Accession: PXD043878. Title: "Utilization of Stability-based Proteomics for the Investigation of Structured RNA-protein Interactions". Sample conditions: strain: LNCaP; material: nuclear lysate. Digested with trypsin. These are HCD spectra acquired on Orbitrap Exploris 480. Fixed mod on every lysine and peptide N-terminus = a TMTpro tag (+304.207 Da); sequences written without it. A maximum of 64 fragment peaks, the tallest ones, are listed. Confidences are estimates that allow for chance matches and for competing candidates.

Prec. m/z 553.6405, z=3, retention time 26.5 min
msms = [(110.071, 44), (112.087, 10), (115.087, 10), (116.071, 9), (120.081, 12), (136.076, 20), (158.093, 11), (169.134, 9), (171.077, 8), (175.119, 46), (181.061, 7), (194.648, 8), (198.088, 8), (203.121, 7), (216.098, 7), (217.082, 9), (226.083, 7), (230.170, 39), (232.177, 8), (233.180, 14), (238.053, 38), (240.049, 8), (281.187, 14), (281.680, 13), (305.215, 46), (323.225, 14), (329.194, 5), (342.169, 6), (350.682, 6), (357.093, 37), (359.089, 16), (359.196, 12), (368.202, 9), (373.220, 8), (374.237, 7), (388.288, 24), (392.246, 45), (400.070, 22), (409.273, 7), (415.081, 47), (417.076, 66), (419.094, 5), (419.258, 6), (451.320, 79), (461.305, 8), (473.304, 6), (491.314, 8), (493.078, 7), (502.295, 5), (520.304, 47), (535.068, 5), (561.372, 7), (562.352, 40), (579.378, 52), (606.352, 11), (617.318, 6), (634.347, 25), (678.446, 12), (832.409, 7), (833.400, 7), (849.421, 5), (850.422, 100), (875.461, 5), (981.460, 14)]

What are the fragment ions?
451.32,y1 +K
579.38,y2 +Q
678.45,y3 +V
392.25,b1 +S
520.30,b2 +Q
634.35,b3 +N
850.42,b5 +TD
981.46,b6 +M
562.35,y2-NH3
281.68,y2-NH3++
502.30,b2-H2O
617.32,b3-NH3
832.41,b5-H2O
833.40,b5-NH3
606.35,a3
305.22,intact tag

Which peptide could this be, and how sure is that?
SQNTDMVQK, 99%